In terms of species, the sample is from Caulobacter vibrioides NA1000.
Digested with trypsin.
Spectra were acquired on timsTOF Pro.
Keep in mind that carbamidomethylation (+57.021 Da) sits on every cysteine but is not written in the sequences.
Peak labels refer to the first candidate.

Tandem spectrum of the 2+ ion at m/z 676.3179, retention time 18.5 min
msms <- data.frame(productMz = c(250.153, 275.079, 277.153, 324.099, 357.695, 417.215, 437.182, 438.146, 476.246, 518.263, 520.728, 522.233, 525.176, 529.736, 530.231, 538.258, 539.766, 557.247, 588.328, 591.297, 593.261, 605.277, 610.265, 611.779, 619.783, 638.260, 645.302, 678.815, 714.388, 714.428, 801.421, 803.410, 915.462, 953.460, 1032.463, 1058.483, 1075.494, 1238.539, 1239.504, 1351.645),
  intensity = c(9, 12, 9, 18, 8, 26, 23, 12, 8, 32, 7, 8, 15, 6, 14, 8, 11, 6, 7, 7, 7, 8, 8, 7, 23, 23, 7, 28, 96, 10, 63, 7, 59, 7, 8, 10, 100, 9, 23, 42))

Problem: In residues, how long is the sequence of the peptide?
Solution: Residues: 11.

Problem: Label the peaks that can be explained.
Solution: 417.215 = y3 +QNR, 518.263 = y4 +T, 714.388 = y6 +PV, 357.695 = y6^2, 801.421 = y7 +S, 915.462 = y8 +N, 1075.494 = y9 +C, 538.258 = y9^2, 1238.539 = y10 +Y, 619.783 = y10^2, 277.153 = b2 +IY, 437.182 = b3 +C, 638.260 = b5 +NS, 1058.483 = y9-17, 529.736 = y9-17^2, 610.265 = a5, 1351.645 = precursor, 275.079 = int(CN), 324.099 = int(YC), 438.146 = int(YCN), 525.176 = int(YCNS)

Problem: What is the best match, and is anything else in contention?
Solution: IYCNSPVTQNR (confident)

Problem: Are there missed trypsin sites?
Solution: No.

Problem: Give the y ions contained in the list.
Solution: y3, y4, y6, y7, y8, y9 and y10.

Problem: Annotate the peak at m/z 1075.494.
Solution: Peak at m/z 1075.494, assigned y9: the last 9 residues (CNSPVTQNR), charge 1+.

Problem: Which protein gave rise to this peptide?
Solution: Glycosyltransferase (CCNA_01066, A0A0H3C6E6), residues 133 to 143.